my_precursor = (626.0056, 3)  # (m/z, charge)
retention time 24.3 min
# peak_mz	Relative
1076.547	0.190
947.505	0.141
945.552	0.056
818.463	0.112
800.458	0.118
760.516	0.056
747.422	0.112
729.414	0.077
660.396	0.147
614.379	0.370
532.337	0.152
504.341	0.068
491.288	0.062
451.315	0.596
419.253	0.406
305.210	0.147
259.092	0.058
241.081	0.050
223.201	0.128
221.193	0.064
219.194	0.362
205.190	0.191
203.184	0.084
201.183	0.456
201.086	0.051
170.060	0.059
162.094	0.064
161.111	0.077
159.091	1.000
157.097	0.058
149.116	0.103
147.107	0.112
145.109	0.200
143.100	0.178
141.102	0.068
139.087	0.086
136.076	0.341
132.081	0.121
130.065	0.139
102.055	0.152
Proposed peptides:
1. (+304.21)-NLQSAEEWYK(+304.21)	secure
Theoretical neutral mass: 1874.9988 Da | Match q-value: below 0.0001 | Neutral mass: 1874.995 Da
Peak identities: 102.055 is imm E, 136.076 is imm Y, 159.091 is imm W, 201.086 is int AE, 241.081 is int EE-H2O, 259.092 is int EE, 305.210 is intact tag, 419.253 is b1, 451.315 is y1, 504.341 is a2, 532.337 is b2, 614.379 is y2, 660.396 is b3, 729.414 is b4-H2O, 747.422 is b4, 800.458 is y3, 818.463 is b5, 947.505 is b6, 1076.547 is b7

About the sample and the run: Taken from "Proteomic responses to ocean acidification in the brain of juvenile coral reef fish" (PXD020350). Sample species: Acanthochromis polyacanthus. Experimental condition: material: whole brain; time: juvenile, 5 weeks old; extract: protein, tryptic peptides, SCX fractionated; mixed channels: control and elevated CO2 (short-term, long-term, inter-generational) for sensitive and tolerant parental phenotypes. Proteolysis: trypsin. MS used: Q Exactive HF.